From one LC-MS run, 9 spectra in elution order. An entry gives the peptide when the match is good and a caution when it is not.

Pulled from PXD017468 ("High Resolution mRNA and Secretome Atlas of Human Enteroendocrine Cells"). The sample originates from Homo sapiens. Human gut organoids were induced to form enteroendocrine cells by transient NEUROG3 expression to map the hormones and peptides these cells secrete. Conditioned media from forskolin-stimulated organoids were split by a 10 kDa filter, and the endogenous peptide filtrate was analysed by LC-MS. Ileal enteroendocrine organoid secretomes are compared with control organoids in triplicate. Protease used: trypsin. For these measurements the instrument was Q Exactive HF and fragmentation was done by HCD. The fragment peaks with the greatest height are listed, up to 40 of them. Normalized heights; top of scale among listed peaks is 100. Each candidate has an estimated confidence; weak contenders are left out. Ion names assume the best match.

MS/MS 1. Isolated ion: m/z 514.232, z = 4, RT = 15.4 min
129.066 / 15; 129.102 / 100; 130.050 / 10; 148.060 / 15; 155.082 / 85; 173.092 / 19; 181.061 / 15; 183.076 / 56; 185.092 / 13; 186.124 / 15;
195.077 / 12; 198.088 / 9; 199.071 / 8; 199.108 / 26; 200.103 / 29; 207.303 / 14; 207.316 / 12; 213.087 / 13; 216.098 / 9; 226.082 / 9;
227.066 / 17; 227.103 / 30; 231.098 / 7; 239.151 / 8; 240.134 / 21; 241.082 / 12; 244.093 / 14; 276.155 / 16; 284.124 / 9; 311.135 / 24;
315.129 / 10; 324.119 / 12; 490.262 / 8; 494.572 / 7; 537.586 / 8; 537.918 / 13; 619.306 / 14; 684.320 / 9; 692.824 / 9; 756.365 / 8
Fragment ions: 490.262 [y4] | 756.365 [y6 +EH] | 692.824 [y12^2+] | 494.572 [y13^3+ +P] | 129.102 [y1-H2O] | 619.306 [y11-H2O^2+] | 684.320 [y12-NH3^2+] | 241.082 [b2-H2O] | 231.098 [a2]
Likeliest peptide: EEAQDPEGKGEQEHSQQK (low, 60%)

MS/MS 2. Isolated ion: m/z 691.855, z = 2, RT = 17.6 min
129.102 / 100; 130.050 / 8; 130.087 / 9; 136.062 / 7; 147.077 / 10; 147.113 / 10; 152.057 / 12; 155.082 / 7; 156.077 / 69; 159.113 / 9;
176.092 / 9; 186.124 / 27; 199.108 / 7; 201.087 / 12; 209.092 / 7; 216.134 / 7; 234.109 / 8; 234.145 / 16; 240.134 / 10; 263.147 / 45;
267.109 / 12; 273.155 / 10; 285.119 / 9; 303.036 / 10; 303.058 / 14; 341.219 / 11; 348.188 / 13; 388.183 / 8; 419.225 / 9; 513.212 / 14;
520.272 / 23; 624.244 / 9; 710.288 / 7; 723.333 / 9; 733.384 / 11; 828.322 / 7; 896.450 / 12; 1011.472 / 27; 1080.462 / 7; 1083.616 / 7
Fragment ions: 147.113 [y1 +K] | 234.145 [y2 +S] | 348.188 [y3 +N] | 419.225 [y4 +A] | 520.272 [y5 +T] | 733.384 [y7 +NV] | 896.450 [y8 +Y] | 1011.472 [y9 +D] | 129.102 [y1-H2O] | 130.087 [y1-NH3] | 159.113 [a2] | 216.134 [a3] | 273.155 [SGK internal] | 388.183 [SGKD internal]
Likeliest peptide: VSGKDYNVTANSK (very high, 99%)

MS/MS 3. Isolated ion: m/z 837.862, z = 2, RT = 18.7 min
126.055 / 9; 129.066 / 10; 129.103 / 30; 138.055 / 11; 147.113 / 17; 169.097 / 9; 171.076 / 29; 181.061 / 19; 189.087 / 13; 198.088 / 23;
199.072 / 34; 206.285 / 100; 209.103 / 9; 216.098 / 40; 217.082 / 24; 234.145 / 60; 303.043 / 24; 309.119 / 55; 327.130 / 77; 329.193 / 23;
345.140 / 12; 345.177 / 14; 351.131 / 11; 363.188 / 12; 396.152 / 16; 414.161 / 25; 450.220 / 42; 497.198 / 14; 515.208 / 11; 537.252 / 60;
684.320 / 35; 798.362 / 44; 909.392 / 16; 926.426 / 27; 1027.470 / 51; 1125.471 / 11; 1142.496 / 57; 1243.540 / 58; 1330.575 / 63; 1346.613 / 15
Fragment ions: 147.113 [y1 +K] | 234.145 [y2 +S] | 363.188 [y3 +E] | 450.220 [y4 +S] | 537.252 [y5 +S] | 684.320 [y6 +F] | 798.362 [y7 +N] | 926.426 [y8 +Q] | 1027.470 [y9 +T] | 1142.496 [y10 +D] | 1243.540 [y11 +T] | 1330.575 [y12 +S] | 217.082 [b2 +ES] | 345.140 [b3 +Q] | 129.103 [y1-H2O] | 345.177 [y3-H2O] | 909.392 [y8-NH3] | 1125.471 [y10-NH3] | 199.072 [b2-H2O] | 327.130 [b3-H2O] | 414.161 [b4-H2O] | 515.208 [b5-H2O] | 189.087 [a2] | 198.088 [SQ-H2O internal] | 216.098 [SQ internal]
Likeliest peptide: ESQSTDTQNFSSESK (very high, 99%)

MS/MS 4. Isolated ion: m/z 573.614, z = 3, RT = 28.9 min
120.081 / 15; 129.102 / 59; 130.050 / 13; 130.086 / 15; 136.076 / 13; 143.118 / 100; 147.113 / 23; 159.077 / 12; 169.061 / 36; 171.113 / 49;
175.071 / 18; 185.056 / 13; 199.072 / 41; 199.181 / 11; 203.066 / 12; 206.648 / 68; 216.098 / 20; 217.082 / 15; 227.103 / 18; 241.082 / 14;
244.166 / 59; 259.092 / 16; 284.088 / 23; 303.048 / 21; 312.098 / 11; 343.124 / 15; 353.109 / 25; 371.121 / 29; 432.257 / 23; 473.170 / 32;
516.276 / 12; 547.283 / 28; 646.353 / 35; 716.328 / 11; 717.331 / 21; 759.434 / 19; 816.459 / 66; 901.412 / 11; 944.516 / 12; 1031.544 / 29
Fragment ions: 147.113 [y1 +K] | 432.257 [y3 +RE] | 547.283 [y4 +D] | 646.353 [y5 +V] | 759.434 [y6 +L] | 816.459 [y7 +G] | 944.516 [y8 +Q] | 1031.544 [y9 +S] | 516.276 [y9^2+] | 129.102 [y1-H2O] | 130.086 [y1-NH3] | 169.061 [b2-H2O] | 284.088 [b3-H2O] | 371.121 [b4-H2O] | 159.077 [a2]
Likeliest peptide: EGDSEGLSQGLVDREK (very high, 99%)

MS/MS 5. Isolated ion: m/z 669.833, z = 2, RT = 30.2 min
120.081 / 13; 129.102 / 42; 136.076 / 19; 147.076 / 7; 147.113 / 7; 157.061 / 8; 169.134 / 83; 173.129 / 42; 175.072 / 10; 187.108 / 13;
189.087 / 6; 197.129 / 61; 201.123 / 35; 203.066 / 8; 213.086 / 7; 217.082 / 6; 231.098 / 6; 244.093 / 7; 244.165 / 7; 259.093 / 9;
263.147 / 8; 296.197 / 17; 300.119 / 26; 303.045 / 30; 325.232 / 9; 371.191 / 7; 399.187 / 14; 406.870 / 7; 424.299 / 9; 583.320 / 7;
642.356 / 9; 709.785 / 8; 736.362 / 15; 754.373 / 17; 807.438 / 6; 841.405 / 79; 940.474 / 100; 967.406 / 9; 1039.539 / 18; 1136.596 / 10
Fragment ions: 754.373 [y6] | 841.405 [y7 +S] | 940.474 [y8 +V] | 1039.539 [y9 +V] | 1136.596 [y10 +P] | 203.066 [b2 +SD] | 300.119 [b3 +P] | 399.187 [b4 +V] | 187.108 [y2-H2O] | 736.362 [y6-H2O] | 175.072 [a2] | 371.191 [a4] | 169.134 [PV-CO internal] | 173.129 [TV-CO internal] | 197.129 [PV internal] | 201.123 [TV internal] | 213.086 [DP internal] | 231.098 [ET internal] | 296.197 [PVV internal] | 136.076 [imm. Y]
Likeliest peptide: SDPVVSYRETVS (high, 90%)

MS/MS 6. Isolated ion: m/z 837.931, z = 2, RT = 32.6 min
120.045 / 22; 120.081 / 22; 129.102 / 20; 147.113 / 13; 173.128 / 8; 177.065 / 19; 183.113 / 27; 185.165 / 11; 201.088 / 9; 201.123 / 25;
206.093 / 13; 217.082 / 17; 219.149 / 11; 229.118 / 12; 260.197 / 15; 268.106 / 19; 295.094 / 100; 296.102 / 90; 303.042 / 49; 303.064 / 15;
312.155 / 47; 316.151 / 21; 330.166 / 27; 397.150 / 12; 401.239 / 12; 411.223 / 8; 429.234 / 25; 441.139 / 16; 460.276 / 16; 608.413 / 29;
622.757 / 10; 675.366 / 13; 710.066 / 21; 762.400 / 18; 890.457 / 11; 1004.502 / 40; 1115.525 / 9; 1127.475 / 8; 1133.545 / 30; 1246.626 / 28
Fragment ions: 147.113 [y1 +K] | 260.197 [y2 +L] | 460.276 [y4 +AE] | 675.366 [y6 +SQ] | 762.400 [y7 +S] | 890.457 [y8 +Q] | 1004.502 [y9 +N] | 1133.545 [y10 +E] | 1246.626 [y11 +L] | 201.123 [b2 +LS] | 330.166 [b3 +E] | 429.234 [b4 +V] | 129.102 [y1-H2O] | 1115.525 [y10-H2O] | 183.113 [b2-H2O] | 312.155 [b3-H2O] | 411.223 [b4-H2O] | 173.128 [a2] | 401.239 [a4] | 316.151 [SEV internal]
Likeliest peptide: LSEVLENQSSQAELK (very high, 99%)

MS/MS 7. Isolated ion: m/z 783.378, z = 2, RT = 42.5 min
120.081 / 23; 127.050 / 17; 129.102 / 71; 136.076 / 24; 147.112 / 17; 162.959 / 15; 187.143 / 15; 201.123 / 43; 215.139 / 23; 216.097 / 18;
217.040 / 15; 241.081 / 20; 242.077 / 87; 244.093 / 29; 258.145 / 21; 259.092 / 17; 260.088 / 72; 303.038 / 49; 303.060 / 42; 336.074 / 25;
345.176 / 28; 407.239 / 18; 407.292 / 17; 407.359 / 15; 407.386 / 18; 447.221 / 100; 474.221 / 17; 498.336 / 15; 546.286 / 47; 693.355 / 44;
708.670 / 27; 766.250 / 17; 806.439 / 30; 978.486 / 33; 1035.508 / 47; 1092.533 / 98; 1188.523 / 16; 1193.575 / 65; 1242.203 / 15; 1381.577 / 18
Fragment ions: 147.112 [y1 +K] | 447.221 [y4 +GNE] | 546.286 [y5 +V] | 693.355 [y6 +F] | 806.439 [y7 +L] | 978.486 [y9 +GD] | 1035.508 [y10 +G] | 1092.533 [y11 +G] | 1193.575 [y12 +T] | 260.088 [b3 +GSD] | 474.221 [b5 +LT] | 129.102 [y1-H2O] | 258.145 [y2-H2O] | 127.050 [b2-H2O] | 242.077 [b3-H2O] | 187.143 [LT-CO internal] | 215.139 [LT internal] | 216.097 [TGG internal] | 244.093 [NE internal] | 120.081 [imm. F]
Likeliest peptide: GSDLTGGGDLFVGNEK (very high, 99%)

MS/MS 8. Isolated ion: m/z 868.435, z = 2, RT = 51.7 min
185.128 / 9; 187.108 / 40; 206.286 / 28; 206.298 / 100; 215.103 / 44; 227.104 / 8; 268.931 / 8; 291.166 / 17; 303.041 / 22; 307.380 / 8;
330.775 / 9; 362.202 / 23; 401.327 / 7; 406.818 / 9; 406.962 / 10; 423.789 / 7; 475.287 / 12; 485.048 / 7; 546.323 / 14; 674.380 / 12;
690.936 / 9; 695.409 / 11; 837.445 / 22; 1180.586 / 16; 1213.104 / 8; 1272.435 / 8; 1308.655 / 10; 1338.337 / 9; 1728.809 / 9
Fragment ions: 291.166 [y3 +SGK] | 362.202 [y4 +A] | 475.287 [y5 +L] | 546.323 [y6 +A] | 674.380 [y7 +Q] | 837.445 [y8 +Y] | 1180.586 [y11 +DDL] | 215.103 [b2 +DV] | 187.108 [a2] | 185.128 [AL internal]
Likeliest peptide: DVVNQDDLYQALASGK (very high, 99%)

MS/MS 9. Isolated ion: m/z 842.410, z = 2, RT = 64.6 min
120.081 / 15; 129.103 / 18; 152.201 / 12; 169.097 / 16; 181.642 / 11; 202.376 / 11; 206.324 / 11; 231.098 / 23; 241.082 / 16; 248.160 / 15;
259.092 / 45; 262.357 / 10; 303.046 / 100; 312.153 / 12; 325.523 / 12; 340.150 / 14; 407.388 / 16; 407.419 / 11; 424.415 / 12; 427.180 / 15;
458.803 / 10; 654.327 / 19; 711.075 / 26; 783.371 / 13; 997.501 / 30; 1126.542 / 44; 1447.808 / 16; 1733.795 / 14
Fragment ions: 248.160 [y2 +TK] | 654.327 [y6] | 783.371 [y7 +E] | 997.501 [y9 +TI] | 1126.542 [y10 +E] | 259.092 [b2 +EE] | 129.103 [y1-H2O] | 241.082 [b2-H2O] | 340.150 [b3-H2O] | 427.180 [b4-H2O] | 231.098 [a2] | 120.081 [imm. F]
Likeliest peptide: EEVSIETIEAGFMTK (high, 90%)